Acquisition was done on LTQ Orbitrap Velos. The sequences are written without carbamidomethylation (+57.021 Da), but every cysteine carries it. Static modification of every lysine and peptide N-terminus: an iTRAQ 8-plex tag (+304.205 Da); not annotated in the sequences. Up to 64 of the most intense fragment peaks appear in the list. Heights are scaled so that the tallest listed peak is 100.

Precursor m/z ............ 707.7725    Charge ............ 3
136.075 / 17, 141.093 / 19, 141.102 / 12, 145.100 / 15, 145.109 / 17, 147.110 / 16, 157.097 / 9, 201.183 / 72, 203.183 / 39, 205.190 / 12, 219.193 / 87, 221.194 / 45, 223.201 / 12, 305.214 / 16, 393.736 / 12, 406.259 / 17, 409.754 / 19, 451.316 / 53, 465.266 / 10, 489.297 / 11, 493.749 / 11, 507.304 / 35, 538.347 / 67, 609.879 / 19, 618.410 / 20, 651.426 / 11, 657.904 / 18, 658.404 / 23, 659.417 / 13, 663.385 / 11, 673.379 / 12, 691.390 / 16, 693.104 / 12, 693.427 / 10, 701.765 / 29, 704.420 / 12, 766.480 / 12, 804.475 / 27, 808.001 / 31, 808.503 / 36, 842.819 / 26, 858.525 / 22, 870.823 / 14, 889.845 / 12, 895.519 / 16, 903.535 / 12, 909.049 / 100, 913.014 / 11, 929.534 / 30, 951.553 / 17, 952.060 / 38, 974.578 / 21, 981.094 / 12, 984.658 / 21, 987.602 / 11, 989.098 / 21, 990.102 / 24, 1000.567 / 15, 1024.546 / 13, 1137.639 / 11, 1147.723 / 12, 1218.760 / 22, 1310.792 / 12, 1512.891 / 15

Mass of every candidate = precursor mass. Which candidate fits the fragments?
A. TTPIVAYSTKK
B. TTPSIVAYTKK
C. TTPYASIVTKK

B: TTPSIVAYTKK. The b and y ions that match come to 7 for A, 15 for B and 7 for C.

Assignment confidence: near certain, 99%
Explained peaks: 451.316: y(1) | 808.503: y(9)(2+) iso1 | 507.304: b(2) | 808.001: y(9)(2+) | 701.765: parent-H2O(3+) | 804.475: b(5) | 858.525: y(10)(2+) | 1218.760: y(5) | 984.658: y(3) | 974.578: b(7) | 609.879: y(5)(2+) | 136.075: imm Y | 406.259: b(1) | 305.214: cleaved tag | 691.390: b(4) | 659.417: y(6)(2+) | 1147.723: y(4) | 903.535: b(6) | 673.379: b(4)-H2O | 489.297: b(2)-H2O | 663.385: a(4) | 1137.639: b(8)